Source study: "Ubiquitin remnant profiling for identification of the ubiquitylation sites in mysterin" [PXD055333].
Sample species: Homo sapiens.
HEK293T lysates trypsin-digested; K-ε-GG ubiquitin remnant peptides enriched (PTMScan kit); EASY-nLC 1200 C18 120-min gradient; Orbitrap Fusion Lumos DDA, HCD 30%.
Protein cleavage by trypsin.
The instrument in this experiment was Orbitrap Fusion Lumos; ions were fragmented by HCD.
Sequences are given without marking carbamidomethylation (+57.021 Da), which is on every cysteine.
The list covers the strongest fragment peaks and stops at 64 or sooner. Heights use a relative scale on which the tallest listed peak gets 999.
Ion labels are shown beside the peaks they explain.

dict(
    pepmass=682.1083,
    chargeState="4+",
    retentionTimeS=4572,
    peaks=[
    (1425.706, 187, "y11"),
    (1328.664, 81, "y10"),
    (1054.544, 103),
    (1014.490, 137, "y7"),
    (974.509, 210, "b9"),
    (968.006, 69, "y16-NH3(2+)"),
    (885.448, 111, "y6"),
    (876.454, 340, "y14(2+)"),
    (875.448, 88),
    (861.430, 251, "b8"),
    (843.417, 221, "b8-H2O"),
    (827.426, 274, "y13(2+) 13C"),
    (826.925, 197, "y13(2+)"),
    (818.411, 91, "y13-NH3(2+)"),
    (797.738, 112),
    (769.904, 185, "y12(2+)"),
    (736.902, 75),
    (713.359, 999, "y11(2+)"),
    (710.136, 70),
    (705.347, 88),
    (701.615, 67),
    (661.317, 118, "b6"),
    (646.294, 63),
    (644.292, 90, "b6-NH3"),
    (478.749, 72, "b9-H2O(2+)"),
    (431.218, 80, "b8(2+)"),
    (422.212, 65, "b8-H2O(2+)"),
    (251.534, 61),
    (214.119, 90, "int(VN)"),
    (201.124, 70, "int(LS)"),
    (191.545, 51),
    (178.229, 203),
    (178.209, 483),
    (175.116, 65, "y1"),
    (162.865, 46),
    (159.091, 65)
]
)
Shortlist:
#1 KCPFGALSIVNLPSNLEK(+114.04)ETTHR, good, 90%
Formula: C118H193N35O37S; Error: +0.9 ppm; Explained intensity: 72%; Cleavages seen: 10 of 22; Organism: Homo sapiens; Precursor neutral mass: 2724.404 Da; Order taken from the database: K1-A6, L7-S8, S14-L16, K18-H22